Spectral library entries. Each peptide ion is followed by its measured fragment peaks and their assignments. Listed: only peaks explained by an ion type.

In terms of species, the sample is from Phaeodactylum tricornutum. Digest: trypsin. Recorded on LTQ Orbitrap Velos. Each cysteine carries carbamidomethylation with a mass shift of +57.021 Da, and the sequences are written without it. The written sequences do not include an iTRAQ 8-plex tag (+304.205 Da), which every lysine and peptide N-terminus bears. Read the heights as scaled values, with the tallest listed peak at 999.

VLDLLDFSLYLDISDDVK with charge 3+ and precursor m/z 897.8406
136.076 999 immonium Y
201.123 122 internal-SL
217.097 110 internal-FS-H2O
229.118 142 internal-LD
235.107 81 internal-FS
249.160 205 internal-LY-CO
277.154 157 internal-LY
305.209 132 tag ion
316.149 45 internal-DIS
318.092 66 internal-SDD
392.181 293 internal-YLD
404.277 344 b1
431.177 38 internal-DISD
451.315 782 y1
517.361 196 b2
550.383 421 y2
632.388 405 b3
665.410 322 y3
745.472 530 b4
780.436 364 y4
849.459 61 y5-H2O
858.558 507 b5
867.468 981 y5
962.546 29 y6-H2O
973.585 852 b6
980.556 297 y6
1077.564 70 y7-H2O
1095.581 601 y7
1120.649 259 b7
1189.672 784 b8-H2O
1207.681 521 b8
1208.674 536 b8 iso1
1302.758 363 b9-H2O
1320.763 301 b9
1371.711 120 y9
1483.824 118 b10
Confidence: 99%

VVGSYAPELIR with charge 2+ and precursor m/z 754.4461
112.087 52 immonium R-NH3
136.076 358 immonium Y
157.097 138 internal-VG
158.091 105 y1-NH3
169.097 60 internal-AP
175.119 997 y1
199.107 104 internal-PE-CO
199.180 98 internal-LI-CO
226.118 37 internal-VGS-H2O
227.103 413 internal-PE
227.175 68 internal-LI
244.127 35 internal-VGS
271.177 149 y2-NH3
288.202 116 y2
290.115 47 internal-GSY-H2O
298.138 81 internal-APE
308.123 50 internal-GSY
340.186 468 internal-PEL
376.283 178 a1
379.161 103 internal-GSYA
384.259 145 y3-NH3
401.287 291 y3
404.277 999 b1
411.225 44 internal-APEL
453.272 122 internal-PELI
475.356 44 a2
503.344 166 b2
560.368 65 b3
610.354 369 y5-NH3
627.382 413 y5
647.396 98 b4
681.397 59 y6-NH3
698.420 224 y6
782.471 55 a5
810.467 86 b5
861.483 160 y7
881.500 139 b6
948.515 115 y8
1005.537 522 y9
1104.604 893 y10
1107.589 70 b8
Confidence: 99%

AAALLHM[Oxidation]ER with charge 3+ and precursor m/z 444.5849
110.071 320 immonium H
175.119 165 y1
223.155 23 internal-LH-CO
251.150 44 internal-LH
262.632 374 y4-CH4SO^2
286.150 16 y2-H2O
294.632 210 y4^2
304.161 63 y2
305.210 71 tag ion
319.175 70 y5-CH4SO^2
348.251 20 a1
351.174 88 y5^2
375.718 20 y6-CH4SO^2
376.247 360 b1
387.199 260 y3-CH4SO
407.716 30 y6^2
419.289 59 a2
423.251 224 precursor-CH4SO^3
441.278 34 b6^2
447.284 538 b2
451.197 140 y3
490.326 103 a3
518.321 999 b3
524.258 608 y4-CH4SO
588.256 322 y4
603.409 71 a4
631.405 484 b4
637.342 362 y5-CH4SO
701.340 158 y5
716.492 14 a5
744.488 122 b5
750.425 104 y6-CH4SO
814.427 42 y6
821.464 48 y7-CH4SO
885.460 19 y7
Confidence: 99%

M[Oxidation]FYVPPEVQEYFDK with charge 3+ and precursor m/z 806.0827
101.071 60 immonium Q
102.055 20 immonium E
136.075 155 immonium Y
195.112 44 internal-PP
227.102 59 internal-PE
228.134 50 internal-VQ
230.113 24 internal-QE-CO
240.096 14 internal-QE-H2O
258.109 70 internal-QE
305.209 57 tag ion
324.155 287 internal-PPE
326.169 21 internal-PEV
421.168 16 internal-QEY
423.224 128 internal-VPPE
451.315 269 y1
452.245 131 b1
454.226 22 internal-PEVQ
535.318 17 b2-CH4SO
551.283 194 internal-PPEVQ
558.285 31 y6-H2O^2
566.340 222 y2
571.315 21 a2
599.313 115 b2
680.324 146 internal-PPEVQE
698.380 59 b3-CH4SO
713.410 288 y3
729.868 24 y9^2
734.382 64 a3
762.376 348 b3
778.398 219 y10^2
797.447 179 b4-CH4SO
833.450 103 a4
861.444 999 b4
876.471 225 y4
1005.517 134 y5
1116.555 59 y6-NH3
1120.593 20 b7-CH4SO
1133.572 70 y6
1184.594 138 b7
1232.632 25 y7
1283.661 71 b8
1555.787 24 y10
Confidence: 99%